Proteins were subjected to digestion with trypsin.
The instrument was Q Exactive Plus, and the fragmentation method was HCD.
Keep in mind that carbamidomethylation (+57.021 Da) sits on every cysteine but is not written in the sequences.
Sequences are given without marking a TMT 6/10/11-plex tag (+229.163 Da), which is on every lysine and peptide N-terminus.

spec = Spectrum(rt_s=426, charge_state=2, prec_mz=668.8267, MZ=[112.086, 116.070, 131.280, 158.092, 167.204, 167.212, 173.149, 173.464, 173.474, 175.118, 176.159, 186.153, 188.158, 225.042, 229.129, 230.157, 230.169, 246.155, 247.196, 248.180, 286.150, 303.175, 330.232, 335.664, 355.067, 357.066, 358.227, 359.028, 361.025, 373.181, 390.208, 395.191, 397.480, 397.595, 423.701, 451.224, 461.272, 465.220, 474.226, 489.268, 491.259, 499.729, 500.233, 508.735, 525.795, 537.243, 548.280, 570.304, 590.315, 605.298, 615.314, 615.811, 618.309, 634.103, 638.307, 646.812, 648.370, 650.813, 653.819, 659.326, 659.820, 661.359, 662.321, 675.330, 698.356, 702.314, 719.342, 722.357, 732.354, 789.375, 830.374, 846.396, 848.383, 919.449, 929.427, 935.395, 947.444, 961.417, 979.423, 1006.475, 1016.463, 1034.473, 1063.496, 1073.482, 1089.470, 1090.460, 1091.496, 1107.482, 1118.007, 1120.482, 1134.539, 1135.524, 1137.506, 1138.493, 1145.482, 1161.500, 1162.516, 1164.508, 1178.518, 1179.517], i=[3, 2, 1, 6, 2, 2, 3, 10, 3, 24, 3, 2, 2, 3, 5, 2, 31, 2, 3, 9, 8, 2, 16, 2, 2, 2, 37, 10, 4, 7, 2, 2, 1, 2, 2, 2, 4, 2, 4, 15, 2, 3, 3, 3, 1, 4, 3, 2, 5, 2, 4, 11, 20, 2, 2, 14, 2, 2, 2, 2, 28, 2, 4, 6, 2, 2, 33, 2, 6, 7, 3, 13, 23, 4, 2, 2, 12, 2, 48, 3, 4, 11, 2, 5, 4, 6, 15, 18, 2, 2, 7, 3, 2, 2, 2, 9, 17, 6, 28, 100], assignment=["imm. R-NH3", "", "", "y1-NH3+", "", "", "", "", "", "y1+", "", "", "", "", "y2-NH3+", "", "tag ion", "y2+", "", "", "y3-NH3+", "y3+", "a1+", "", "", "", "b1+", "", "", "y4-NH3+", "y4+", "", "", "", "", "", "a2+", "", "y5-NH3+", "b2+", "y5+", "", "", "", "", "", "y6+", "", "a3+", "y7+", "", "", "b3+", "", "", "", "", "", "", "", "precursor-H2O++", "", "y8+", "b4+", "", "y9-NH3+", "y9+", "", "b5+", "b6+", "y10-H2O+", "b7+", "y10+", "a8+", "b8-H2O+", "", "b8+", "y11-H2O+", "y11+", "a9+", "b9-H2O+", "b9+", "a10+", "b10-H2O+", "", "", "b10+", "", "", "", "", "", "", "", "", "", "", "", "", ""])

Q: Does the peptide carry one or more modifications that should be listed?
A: No reportable modification.

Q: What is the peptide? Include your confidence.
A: QMEGGGGTSGAR [99%]

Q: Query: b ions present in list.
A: b1, b2, b3, b4, b5, b6, b7, b8, b9 and b10.

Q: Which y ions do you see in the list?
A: y1, y2, y3, y4, y5, y6, y7, y8, y9, y10 and y11.